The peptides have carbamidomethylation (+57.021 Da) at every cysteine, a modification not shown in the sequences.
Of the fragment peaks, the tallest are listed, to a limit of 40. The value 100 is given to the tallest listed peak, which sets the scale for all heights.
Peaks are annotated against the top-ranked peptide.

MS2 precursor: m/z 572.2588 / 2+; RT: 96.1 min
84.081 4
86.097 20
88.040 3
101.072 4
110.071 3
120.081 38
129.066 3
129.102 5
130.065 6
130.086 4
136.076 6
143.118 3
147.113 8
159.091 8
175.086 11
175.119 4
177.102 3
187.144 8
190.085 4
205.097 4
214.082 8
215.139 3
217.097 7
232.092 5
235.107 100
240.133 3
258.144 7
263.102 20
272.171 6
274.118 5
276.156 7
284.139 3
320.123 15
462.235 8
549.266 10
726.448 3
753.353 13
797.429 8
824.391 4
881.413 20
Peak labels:
m/z 235.107: a2+
m/z 120.081: immonium F
m/z 881.413: y8+
m/z 263.102: b2+
m/z 320.123: b3+
m/z 753.353: y6+
m/z 549.266: y4+
m/z 147.113: y1+
m/z 462.235: y3+
m/z 159.091: immonium W
m/z 276.156: y2+
m/z 258.144: y2-H2O+
m/z 129.102: y1-H2O+
m/z 274.118: int. SW
m/z 824.391: y7+
m/z 130.086: y1-NH3+
m/z 84.081: immonium K-NH3
m/z 101.072: int. GA-CO
m/z 205.097: int. FG
m/z 88.040: a1+
m/z 129.066: int. GA
m/z 177.102: int. FG-CO
ID: DFGAGFSWEK - near certain, 99%
Formula: C54H70N12O16
Mass error: -0.2 ppm
Share of listed intensity explained: 73%
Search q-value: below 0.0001
Neutral mass: 1142.503 Da

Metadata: The sample under study is from Glycine max. Recorded for this sample: material: leaf; setting: growth chamber, vermiculite; time: 28 days after planting. The protease used was trypsin. The measurements were made on Q Exactive HF.